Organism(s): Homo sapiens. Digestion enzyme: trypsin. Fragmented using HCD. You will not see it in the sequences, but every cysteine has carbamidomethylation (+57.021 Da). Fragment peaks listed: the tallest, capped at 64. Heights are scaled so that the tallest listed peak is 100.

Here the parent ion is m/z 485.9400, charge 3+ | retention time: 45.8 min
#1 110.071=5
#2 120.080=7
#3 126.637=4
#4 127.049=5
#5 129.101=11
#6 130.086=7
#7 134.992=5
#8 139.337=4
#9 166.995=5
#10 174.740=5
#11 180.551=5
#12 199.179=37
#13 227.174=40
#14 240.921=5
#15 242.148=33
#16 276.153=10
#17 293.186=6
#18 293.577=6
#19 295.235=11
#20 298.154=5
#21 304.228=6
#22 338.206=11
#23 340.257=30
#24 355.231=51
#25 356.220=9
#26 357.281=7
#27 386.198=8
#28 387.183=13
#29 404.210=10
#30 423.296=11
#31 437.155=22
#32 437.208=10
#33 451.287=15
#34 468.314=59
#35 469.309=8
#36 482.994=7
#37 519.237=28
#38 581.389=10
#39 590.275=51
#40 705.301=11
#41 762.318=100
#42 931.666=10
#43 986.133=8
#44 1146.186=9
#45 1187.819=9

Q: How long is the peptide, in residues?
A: Its length is 13 residues.

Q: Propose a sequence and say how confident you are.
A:
#1 ILLQLLGDADQEK, 0.90

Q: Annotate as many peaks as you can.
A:
* 129.101 = y1-H2O
* 130.086 = y1-NH3
* 199.179 = a2
* 227.174 = b2
* 242.148 = internal LQ
* 276.153 = y2
* 340.257 = b3
* 355.231 = internal LLQ
* 386.198 = y3-H2O
* 387.183 = y3-NH3
* 404.210 = y3
* 451.287 = b4-NH3
* 468.314 = b4
* 519.237 = y4
* 590.275 = y5
* 705.301 = y6
* 762.318 = y7

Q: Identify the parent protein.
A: Testis-expressed protein 13A (TEX13A, Q9BXU3), residues 244 to 256.